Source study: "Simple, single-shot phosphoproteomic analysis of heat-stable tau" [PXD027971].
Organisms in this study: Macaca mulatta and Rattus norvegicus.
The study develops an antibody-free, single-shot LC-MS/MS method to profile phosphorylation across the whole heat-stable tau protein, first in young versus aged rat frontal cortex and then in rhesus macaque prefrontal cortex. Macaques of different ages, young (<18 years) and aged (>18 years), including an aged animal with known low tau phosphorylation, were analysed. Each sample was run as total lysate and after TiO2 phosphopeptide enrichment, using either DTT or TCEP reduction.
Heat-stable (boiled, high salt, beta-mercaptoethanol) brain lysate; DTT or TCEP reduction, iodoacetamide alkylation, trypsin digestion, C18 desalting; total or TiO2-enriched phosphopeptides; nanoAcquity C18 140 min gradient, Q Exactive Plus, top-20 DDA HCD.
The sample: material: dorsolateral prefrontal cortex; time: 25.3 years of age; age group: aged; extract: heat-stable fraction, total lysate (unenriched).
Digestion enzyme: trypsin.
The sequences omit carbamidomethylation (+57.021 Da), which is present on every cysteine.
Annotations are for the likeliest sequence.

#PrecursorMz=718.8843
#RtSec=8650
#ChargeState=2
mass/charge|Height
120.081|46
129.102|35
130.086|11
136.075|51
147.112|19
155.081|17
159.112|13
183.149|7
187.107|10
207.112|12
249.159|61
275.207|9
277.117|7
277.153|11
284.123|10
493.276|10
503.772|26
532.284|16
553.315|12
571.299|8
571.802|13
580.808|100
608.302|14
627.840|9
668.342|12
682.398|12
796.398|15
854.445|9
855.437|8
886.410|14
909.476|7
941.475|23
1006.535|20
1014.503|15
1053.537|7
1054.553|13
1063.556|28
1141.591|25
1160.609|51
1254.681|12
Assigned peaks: 147.112 = y1; 275.207 = y2; 553.315 = y4; 668.342 = y5; 796.398 = y6; 909.476 = y7; 1006.535 = y8; 503.772 = y8++; 1063.556 = y9; 532.284 = y9++; 1160.609 = y10; 580.808 = y10++; 277.153 = b2; 129.102 = y1-H2O; 130.086 = y1-NH3; 571.802 = y10-H2O++; 249.159 = a2; 155.081 = PG internal; 493.276 = PGPLQ internal; 608.302 = PGPLQD internal; 120.081 = immonium F; 136.075 = immonium Y
Putative peptide: YLPGPLQDMFKK [very strong]
Modified residues: none
Molecular formula: C68H105N15O17S
Precursor mass error: +0.5 ppm
Explained intensity: 73%
Bond coverage: 9 of 11
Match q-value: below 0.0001
Neutral mass: 1435.754 Da